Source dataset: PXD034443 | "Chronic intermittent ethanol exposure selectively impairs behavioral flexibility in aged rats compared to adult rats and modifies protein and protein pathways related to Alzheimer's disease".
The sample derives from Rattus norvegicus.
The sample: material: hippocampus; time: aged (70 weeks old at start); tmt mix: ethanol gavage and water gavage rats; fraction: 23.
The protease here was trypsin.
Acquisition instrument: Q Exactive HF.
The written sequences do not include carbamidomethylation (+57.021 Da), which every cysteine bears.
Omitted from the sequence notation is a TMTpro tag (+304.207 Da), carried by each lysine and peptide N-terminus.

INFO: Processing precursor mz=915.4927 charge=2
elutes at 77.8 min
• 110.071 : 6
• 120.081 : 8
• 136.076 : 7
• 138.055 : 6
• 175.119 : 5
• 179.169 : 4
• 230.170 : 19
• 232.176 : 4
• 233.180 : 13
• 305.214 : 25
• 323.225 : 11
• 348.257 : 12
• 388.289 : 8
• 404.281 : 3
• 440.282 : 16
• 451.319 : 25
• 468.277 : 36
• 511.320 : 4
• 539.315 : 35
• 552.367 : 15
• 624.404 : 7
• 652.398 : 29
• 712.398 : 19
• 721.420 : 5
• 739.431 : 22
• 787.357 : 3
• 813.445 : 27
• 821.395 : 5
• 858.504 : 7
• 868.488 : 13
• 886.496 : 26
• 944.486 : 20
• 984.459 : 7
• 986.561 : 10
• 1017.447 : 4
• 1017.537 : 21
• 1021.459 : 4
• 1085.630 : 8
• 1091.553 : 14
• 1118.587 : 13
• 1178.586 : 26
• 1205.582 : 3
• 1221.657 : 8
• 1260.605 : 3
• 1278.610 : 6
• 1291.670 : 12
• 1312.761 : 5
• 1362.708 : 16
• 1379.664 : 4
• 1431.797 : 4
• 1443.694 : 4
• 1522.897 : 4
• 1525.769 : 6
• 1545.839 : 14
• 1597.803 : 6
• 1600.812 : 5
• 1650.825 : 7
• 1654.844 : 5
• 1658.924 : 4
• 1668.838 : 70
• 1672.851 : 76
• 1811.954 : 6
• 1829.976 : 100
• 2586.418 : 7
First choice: YALSFMTCTK (prob. 99%)
Modifications: only the fixed ones
Chemical formula: C70[13C]14H134N14[15N]4O22S2
Theoretical neutral mass: 1828.9713 Da
Intensity explained: 60%
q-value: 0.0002
From protein: Peptidylglycine alpha-amidating monooxygenase (Pam, P14925)
Residues whose order the peaks leave open: none
Ions assigned: 451.319 [y1+], 552.367 [y2+], 712.398 [y3+], 813.445 [y4+], 944.486 [y5+], 1091.553 [y6+], 1178.586 [y7+], 1291.670 [y8+], 1362.708 [y9+], 468.277 [b1+], 539.315 [b2+], 652.398 [b3+], 739.431 [b4+], 886.496 [b5+], 1017.537 [b6+], 1118.587 [b7+], 1278.610 [b8+], 1379.664 [b9+], 721.420 [b4-H2O+], 868.488 [b5-H2O+], 1260.605 [b8-H2O+], 440.282 [a1+], 511.320 [a2+], 624.404 [a3+], 858.504 [a5+], 1829.976 [parent+], 120.081 [F immonium], 136.076 [Y immonium], 305.214 [intact tag]